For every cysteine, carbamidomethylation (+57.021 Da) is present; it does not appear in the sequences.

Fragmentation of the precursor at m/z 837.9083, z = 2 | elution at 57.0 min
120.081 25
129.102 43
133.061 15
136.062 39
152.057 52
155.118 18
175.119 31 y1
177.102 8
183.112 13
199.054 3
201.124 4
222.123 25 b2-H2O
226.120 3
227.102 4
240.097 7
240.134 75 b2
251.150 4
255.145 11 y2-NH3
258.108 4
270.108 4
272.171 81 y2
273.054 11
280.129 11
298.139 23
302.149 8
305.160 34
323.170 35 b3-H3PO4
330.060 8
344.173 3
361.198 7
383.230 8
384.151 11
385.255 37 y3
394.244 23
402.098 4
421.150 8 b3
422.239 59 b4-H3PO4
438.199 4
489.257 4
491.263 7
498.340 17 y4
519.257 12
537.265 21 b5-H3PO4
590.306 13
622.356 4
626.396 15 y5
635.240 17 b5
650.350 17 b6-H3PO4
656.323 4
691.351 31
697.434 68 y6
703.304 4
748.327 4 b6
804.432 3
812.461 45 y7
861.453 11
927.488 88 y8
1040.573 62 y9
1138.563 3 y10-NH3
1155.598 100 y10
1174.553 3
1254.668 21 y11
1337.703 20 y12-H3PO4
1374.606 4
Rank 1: (pyro)-QKT(ph)VDIDDAQILPR
Conf.: 0.99
Formula: C69H116N19O27P | Calculated monoisotopic mass: 1673.8026 Da | Error: -0.3 ppm | Backbone bonds with an ion: 12 of 13 | Protein match: Ral GTPase-activating protein subunit alpha-1 (Ralgapa1, Q6GYP7) | Species: Mus musculus | Neutral mass: 1673.802 Da

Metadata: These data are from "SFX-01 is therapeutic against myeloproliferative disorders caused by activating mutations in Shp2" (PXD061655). The sample originates from Mus musculus. Enzyme: trypsin. Measured on Q Exactive.